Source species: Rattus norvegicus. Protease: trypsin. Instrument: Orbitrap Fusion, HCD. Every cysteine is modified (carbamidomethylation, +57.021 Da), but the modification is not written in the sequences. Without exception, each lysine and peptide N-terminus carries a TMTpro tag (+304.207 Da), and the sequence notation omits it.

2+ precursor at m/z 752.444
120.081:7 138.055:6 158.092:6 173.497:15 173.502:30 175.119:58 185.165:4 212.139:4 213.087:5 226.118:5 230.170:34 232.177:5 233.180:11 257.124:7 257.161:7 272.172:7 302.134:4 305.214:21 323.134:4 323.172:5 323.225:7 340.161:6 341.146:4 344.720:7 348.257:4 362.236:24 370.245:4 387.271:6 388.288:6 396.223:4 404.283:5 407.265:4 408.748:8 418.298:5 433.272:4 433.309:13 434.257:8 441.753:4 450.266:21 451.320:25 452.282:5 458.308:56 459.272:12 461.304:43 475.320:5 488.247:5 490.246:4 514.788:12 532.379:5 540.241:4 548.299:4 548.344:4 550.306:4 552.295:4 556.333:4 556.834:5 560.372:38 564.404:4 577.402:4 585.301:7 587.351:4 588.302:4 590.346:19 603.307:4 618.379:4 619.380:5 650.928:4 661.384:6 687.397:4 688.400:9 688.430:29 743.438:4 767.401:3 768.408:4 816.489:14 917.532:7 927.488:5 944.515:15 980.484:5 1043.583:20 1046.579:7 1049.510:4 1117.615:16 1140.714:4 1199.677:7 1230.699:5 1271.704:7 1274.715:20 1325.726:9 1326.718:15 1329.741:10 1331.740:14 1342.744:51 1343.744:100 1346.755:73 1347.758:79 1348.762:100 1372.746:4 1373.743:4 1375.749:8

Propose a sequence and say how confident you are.
#1 GVVQQTEALVR [0.99]

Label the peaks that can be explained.
175.119 y1 +R | 387.271 y3 +LV | 458.308 y4 +A | 587.351 y5 +E | 688.400 y6 +T | 944.515 y8 +QQ | 1043.583 y9 +V | 362.236 b1 +G | 461.304 b2 +V | 560.372 b3 +V | 688.430 b4 +Q | 816.489 b5 +Q | 917.532 b6 +T | 1046.579 b7 +E | 1117.615 b8 +A | 1230.699 b9 +L | 158.092 y1-NH3 | 257.161 y2-NH3 | 370.245 y3-NH3 | 927.488 y8-NH3 | 433.309 a2 | 532.379 a3 | 743.438 p-H2O++ | 302.134 int. TEA | 305.214 intact tag

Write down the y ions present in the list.
y1, y3, y4, y5, y6, y8 and y9.